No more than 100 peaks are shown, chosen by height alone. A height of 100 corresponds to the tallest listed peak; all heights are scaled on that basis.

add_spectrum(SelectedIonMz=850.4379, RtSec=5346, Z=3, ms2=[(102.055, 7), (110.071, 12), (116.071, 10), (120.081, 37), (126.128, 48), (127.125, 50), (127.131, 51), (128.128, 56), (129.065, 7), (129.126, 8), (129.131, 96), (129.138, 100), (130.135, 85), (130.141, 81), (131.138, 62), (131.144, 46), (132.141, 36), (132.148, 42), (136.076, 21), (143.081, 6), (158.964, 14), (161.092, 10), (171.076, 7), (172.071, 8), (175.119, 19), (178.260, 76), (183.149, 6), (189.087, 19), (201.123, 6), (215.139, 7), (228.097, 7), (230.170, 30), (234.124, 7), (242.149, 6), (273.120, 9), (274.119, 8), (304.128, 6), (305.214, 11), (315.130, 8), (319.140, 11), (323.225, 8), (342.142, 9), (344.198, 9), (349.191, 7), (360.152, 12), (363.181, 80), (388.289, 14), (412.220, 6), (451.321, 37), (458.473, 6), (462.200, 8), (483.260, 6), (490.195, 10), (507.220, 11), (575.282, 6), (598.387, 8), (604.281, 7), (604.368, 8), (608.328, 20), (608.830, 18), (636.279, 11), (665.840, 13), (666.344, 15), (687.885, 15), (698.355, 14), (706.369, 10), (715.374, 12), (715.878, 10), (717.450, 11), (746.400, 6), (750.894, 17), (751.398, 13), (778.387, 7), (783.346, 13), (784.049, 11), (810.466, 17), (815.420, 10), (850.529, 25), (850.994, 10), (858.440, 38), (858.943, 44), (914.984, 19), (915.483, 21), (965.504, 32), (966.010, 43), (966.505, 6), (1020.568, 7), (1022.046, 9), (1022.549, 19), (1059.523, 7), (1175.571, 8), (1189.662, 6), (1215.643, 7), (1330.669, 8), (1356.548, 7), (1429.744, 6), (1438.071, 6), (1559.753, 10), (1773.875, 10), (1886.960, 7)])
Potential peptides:
1. STGNFLTLSQAVDK[TMTpro]FSADGMR (very strong)
Modified residues: a TMTpro tag on K14 | Formula: C104[13C]7H178N28[15N]2O36S | Mass error: +0.1 ppm | Cleavages seen: 14 of 20 | Taxon: Mus musculus
Peak annotations: y1 at 175.119, y3 at 363.181, y6 at 636.279, y7 at 783.346, y8 at 1215.643, y8^2 at 608.328, y9 at 1330.669, y9^2 at 665.840, y10 at 1429.744, y10^2 at 715.374, y11^2 at 750.894, y13^2 at 858.440, y14^2 at 914.984, y15^2 at 965.504, y16^2 at 1022.046, b2 at 189.087, b4 at 360.152, b5 at 507.220, y10-18^2 at 706.369, b2-18 at 171.076, b3-18 at 228.097, b4-18 at 342.142, b5-17 at 490.195, a2 at 161.092, internal-TGN at 273.120, internal-GNF at 319.140, imm(F) at 120.081, intact tag at 305.214, reporter ion at 126.128, reporter ion at 127.125, reporter ion at 127.131, reporter ion at 128.128, reporter ion at 129.126, reporter ion at 129.131, reporter ion at 129.138, reporter ion at 130.135, reporter ion at 130.141, reporter ion at 131.138, reporter ion at 131.144, reporter ion at 132.141, reporter ion at 132.148, y8^2 isotope at 608.830, y9^2 isotope at 666.344, y10^2 isotope at 715.878, y11^2 isotope at 751.398, y13^2 isotope at 858.943, y14^2 isotope at 915.483, y15^2 isotope at 966.010, y15^2 2nd isotope at 966.505, y16^2 isotope at 1022.549

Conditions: Organism of origin: Mus musculus. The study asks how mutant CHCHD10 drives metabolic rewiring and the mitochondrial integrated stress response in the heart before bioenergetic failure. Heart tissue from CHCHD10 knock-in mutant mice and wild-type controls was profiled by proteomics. The sample: material: heart. The digestion used trypsin. Fragmentation was carried out by HCD, with Orbitrap Fusion Lumos as the instrument.